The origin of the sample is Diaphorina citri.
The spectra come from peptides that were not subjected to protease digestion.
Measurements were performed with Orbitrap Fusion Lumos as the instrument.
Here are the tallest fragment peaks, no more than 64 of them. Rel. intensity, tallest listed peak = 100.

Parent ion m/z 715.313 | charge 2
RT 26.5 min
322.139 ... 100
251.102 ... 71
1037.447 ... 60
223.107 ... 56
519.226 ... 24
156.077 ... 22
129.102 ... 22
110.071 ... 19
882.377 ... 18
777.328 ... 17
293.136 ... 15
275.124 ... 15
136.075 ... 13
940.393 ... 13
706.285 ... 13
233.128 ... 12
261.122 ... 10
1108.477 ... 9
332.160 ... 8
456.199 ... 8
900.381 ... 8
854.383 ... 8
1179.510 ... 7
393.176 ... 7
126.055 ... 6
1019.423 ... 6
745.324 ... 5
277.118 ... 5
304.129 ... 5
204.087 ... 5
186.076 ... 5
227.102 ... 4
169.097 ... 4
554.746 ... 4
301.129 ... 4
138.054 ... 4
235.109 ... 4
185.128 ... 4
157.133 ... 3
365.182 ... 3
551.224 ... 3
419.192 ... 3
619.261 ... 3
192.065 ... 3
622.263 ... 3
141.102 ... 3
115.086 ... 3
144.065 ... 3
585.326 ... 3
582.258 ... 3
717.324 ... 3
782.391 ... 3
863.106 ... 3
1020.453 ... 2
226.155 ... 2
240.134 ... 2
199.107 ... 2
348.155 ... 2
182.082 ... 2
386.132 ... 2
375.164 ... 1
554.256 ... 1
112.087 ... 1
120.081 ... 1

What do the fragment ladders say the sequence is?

Taking the precursor at m/z 715.313 with its charge of 2+, we get a neutral mass of 1428.611 Da.

y-ion ladder, read starting at the C-terminus, from H2O plus a proton (19.018):
y1 156.077: +137.059 = H
y2 293.136: +137.059 = H
y3 456.199: +163.063 = Y
y4 619.261: +163.062 = Y
y6 777.328: +158.067 = maybe A + S, or G + T; order not shown
y7 940.393: +163.065 = Y
y8 1037.447: +97.054 = P
y9 1108.477: +71.030 = A
y10 1179.510: +71.033 = A
MH+ exceeds the last y ion by 250.11, corresponding to maybe S + Y; order not shown

b fragments, read from the N-terminus, starting with one proton (1.007):
b2 251.102: +250.095 = maybe C + F, or S + Y; order not shown
b3 322.139: +71.037 = A
b4 393.176: +71.037 = A

Reading, N- to C-terminus: (250.095 Da)AAPY(158.067 Da)YYHH (unresolved stretches are given as masses).

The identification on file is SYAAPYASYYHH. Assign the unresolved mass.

250.095 Da is SY, whose residues add up to 250.095.
158.067 Da is AS, whose residues add up to 158.069.
Whole peptide: calculated 1428.610 Da, measured 1428.611.

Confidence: high
Peak labels:
110.07: H immonium
136.08: Y immonium
141.10: AP-CO internal
156.08: y1+
169.10: AP internal
223.11: a2+
233.13: PY-CO internal
235.11: YA internal
240.13: AAP internal
251.10: b2+
261.12: PY internal
275.12: y2-H2O+
293.14: y2+
301.13: YH internal
304.13: b3-H2O+
322.14: b3+
332.16: APY internal
365.18: a4+
375.16: b4-H2O+
393.18: b4+
419.19: PYAS internal
456.20: y3+
519.23: y8++
551.22: SYYH internal
554.75: y9++
582.26: PYASY internal
619.26: y4+
777.33: y6+
940.39: y7+
1037.45: y8+
1108.48: y9+
1179.51: y10+